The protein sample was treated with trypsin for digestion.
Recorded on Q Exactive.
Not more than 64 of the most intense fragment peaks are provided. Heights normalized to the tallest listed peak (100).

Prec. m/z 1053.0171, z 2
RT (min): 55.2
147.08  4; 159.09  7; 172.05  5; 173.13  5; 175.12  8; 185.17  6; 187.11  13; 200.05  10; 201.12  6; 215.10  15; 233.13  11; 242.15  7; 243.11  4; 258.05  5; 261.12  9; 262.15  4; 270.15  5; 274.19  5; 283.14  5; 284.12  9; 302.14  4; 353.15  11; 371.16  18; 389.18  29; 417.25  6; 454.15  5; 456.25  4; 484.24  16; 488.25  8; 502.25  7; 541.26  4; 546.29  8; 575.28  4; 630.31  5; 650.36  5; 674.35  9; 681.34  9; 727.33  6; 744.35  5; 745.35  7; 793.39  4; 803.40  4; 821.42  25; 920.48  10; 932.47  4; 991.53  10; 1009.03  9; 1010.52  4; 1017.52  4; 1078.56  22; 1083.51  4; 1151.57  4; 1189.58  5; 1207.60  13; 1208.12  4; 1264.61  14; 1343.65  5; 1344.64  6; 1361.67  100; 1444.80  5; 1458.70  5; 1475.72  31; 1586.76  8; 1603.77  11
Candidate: DVSSLQNPGESAVFQELER
Confidence: high
Also possible: none found
PTMs: none | Calculated monoisotopic mass: 2104.0073 Da | Explained intensity: 69% | Backbone bonds with an ion: 15 of 18 | Peptide ends: one end was not made by the enzyme
Assignments:
173.13	internal SL-CO
175.12	y1
187.11	a2
201.12	internal SL
215.10	b2
242.15	internal LQ
243.11	internal QN
284.12	b3-H2O
302.14	b3
371.16	b4-H2O
417.25	y3
484.24	b5-H2O
502.25	b5
546.29	y4
630.31	b6
674.35	y5
681.34	y12²⁺
727.33	b7-NH3
744.35	b7
793.39	y14-H2O²⁺
803.40	y6-H2O
821.42	y6
920.48	y7
991.53	y8
1078.56	y9
1189.58	y10-H2O
1207.60	y10
1264.61	y11
1344.64	y12-NH3
1361.67	y12
1458.70	y13-NH3
1475.72	y13
1586.76	y14-NH3
1603.77	y14